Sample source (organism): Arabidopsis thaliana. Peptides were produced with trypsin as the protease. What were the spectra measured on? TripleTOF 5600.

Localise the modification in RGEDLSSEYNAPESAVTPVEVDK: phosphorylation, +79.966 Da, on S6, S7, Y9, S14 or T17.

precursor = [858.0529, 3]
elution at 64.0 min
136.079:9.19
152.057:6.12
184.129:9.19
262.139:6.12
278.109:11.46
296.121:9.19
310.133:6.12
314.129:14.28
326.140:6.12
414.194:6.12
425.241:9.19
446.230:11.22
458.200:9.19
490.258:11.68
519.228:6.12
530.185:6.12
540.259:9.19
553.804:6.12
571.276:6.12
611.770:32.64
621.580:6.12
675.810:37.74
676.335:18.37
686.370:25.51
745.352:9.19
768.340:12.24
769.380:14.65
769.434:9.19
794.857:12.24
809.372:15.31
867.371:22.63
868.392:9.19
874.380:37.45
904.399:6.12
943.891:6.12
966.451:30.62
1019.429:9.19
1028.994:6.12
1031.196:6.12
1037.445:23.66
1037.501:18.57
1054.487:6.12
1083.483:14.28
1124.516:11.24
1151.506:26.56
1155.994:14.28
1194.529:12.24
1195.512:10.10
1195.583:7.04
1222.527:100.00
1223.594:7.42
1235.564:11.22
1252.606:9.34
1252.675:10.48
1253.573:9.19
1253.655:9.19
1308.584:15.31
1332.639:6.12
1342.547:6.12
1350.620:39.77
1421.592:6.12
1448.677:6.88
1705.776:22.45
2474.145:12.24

y7 at 867.371, y8 at 966.451 and b16 at 1705.776 can be matched with the modification on T17, but not with it on S14. The observation of y12^2 at 675.810, b11 at 1222.527 and y12 at 1350.620 is consistent with T17 and inconsistent with Y9. For y12^2 at 675.810, b11 at 1222.527 and y12 at 1350.620, T17 gives a match and placement on S7 gives none. The peptide is RGEDLSSEYNAPESAVT(ph)PVEVDK; the site is T17.

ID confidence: 99%
Assigned peaks:
ion	m/z
y2	262.139
b3-17	326.140
internal PVEV	425.241
b4	458.200
y4	490.258
b9^2	519.228
b5	571.276
b11^2	611.770
y12^2	675.810
y6	686.370
b7	745.352
b14^2	768.340
b15-18^2	794.857
y7	867.371
b8	874.380
b17^2	943.891
y8	966.451
b9-18	1019.429
b9	1037.445
y9	1037.501
y10	1124.516
b10	1151.506
b21^2	1155.994
a11	1194.529
b11	1222.527
y11-18	1235.564
y11	1253.573
y12	1350.620
b16	1705.776